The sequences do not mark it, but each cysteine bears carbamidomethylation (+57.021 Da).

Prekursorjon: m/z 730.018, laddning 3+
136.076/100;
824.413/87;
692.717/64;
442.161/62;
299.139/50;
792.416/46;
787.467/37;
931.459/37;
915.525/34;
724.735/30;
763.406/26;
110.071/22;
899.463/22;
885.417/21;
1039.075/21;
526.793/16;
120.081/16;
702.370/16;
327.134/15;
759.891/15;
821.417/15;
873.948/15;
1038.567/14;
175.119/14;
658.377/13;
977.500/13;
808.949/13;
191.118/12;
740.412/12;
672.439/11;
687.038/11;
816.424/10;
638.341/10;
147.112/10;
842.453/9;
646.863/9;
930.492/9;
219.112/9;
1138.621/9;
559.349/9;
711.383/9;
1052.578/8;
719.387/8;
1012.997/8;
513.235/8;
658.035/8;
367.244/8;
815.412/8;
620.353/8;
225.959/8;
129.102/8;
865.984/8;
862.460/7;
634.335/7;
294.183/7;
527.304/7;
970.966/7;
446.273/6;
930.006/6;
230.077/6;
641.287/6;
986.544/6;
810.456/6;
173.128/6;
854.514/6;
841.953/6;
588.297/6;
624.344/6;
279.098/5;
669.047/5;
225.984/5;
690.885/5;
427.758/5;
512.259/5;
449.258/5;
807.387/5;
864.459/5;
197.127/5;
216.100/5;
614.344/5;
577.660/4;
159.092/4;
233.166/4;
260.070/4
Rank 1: YYDVPLRPPSDPFEAM(+15.99)FK
Confidence: firm, 99%
Modifications: oxidation on M16
Theoretical neutral mass: 2187.0347 Da
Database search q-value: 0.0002
Residues the ladder does not order: P5-D11, P12-E14, A15-M16
Explained peaks: {"147.11": "y1", "294.18": "y2", "512.26": "y4", "885.42": "y7", "824.41": "y14(2+)", "873.95": "y15(2+)", "931.46": "y16(2+)", "1013.00": "y17(2+)", "327.13": "b2", "442.16": "b3", "129.10": "y1-H2O", "821.42": "y7-CH4SO", "792.42": "y14-CH4SO(2+)", "815.41": "y14-H2O(2+)", "841.95": "y15-CH4SO(2+)", "899.46": "y16-CH4SO(2+)", "299.14": "a2", "367.24": "PLR internal", "120.08": "immonium F", "136.08": "immonium Y", "842.45": "y15-CH4SO(2+) M+1"}

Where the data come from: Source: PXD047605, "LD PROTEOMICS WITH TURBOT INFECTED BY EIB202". Organism: Scophthalmus maximus. Turbot were injected intraperitoneally with PBS, live Edwardsiella piscicida EIB202, or inactivated EIB202 to test how immune stimulation changes the liver lipid droplet proteome. Liver lipid droplets were isolated 48 hours after injection and analysed by label-free quantitative proteomics. The sample: material: liver lipid droplets; time: 48 hours post-injection; treatment: PBS injection (control). Proteolysis was carried out with trypsin. The spectra come from Q Exactive HF, and fragmentation was by HCD.